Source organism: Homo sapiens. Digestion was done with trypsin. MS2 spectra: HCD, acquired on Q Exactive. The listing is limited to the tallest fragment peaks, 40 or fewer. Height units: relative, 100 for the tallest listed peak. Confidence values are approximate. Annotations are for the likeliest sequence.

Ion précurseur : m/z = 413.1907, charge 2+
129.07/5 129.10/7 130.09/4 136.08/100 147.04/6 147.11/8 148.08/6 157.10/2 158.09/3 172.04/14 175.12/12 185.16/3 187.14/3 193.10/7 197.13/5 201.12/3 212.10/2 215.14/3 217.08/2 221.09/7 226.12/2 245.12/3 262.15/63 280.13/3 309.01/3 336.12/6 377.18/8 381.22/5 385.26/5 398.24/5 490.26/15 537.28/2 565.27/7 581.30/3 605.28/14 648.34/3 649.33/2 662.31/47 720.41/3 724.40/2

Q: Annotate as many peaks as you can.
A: 175.12 y1, 262.15 y2, 377.18 y3, 490.26 y4, 605.28 y5, 662.31 y6, 221.09 b2, 336.12 b3, 158.09 y1-NH3, 245.12 y2-NH3, 193.10 a2, 136.08 immonium Y

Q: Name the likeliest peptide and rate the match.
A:
#1 YGDLDSR (99%)

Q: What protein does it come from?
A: Phosphatidate cytidylyltransferase 1 (CDS1, Q92903), residues 47 to 53.

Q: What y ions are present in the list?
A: y1, y2, y3, y4, y5 and y6.

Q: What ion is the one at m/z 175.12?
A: Assignment for m/z 175.12: y1, i.e. the last residue (R), charge 1+.

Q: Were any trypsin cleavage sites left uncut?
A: Count: 0.